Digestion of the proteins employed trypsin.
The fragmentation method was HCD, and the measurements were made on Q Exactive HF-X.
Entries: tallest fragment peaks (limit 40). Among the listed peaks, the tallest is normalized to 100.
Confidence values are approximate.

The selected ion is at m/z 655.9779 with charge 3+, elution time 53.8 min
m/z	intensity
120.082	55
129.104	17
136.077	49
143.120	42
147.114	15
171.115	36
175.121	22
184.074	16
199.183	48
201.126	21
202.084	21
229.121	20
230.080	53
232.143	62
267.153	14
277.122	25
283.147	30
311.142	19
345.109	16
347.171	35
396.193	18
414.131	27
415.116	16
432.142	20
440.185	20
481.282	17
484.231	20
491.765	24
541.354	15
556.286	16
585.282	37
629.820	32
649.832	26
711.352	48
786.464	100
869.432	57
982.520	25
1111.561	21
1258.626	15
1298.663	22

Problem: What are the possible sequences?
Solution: NDDSIYFELGNITHN[Deamidated]GR
Estimated confidence: 99%

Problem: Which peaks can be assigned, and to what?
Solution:
immonium F: 120.082
immonium Y: 136.077
internal LG-CO: 143.120
internal LG: 171.115
y1+: 175.121
internal SI: 201.126
a2+: 202.084
b2+: 230.080
y2+: 232.143
internal FE: 277.122
internal YF-CO: 283.147
internal YF: 311.142
b3+: 345.109
y3+: 347.171
b4-H2O+: 414.131
b4-NH3+: 415.116
b4+: 432.142
internal YFE: 440.185
y4+: 484.231
y9++: 491.765
y10++: 556.286
y5+: 585.282
y11++: 629.820
y12++: 711.352
y8+: 869.432
y9+: 982.520
y10+: 1111.561
y11+: 1258.626

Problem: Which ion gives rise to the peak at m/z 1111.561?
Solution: It is y10+ at m/z 1111.561: the last 10 residues (ELGNITHNGR), charge 1+.